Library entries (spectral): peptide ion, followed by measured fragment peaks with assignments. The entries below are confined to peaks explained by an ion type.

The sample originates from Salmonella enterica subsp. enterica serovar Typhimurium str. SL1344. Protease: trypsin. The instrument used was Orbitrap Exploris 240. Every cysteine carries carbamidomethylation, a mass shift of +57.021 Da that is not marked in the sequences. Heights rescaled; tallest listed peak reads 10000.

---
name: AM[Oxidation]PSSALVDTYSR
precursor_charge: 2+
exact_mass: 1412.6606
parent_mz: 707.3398
mz_array: [185.092, 219.079, 343.164, 526.262, 641.292, 740.357, 853.441, 924.485, 1011.511, 1098.547, 1195.599]
intensity_array: [585, 1425, 720, 1906, 1318, 1836, 2267, 1299, 2246, 2384, 10000]
label: ["PS internal", "b2", "PSSA internal", "y4", "y5", "y6", "y7", "y8", "y9", "y10", "y11"]
Match confidence: 99%